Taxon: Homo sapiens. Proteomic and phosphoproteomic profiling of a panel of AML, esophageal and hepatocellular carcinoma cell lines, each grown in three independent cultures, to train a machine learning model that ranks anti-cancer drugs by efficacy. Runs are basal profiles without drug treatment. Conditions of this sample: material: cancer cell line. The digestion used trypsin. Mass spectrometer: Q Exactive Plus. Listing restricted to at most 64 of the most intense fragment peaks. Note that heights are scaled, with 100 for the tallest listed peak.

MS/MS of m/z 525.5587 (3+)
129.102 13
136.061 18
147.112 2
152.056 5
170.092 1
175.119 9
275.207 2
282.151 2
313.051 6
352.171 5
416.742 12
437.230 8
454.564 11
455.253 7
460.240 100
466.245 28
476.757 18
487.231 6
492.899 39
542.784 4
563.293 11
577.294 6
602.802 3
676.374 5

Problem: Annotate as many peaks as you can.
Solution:
  175.119 y1
  466.245 y3
  563.293 y4
  282.151 y4^2
  676.374 y5
  416.742 y6^2
  542.784 y8^2
  577.294 y9-H3PO4^2
  492.899 prec-H3PO4^3

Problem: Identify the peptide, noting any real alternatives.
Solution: S[+79.9663]RS[+79.9663]HDRLPYQR (firm, 99%)

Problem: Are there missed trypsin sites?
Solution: The enzyme failed to cut after R2 and R6, giving a count of 2.

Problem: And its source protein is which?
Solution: Dual specificity protein kinase CLK3 (CLK3, P49761), residues 49 to 59.

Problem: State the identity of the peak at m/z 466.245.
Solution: For m/z 466.245, the assignment is y3: the last 3 residues (YQR), charge 1+.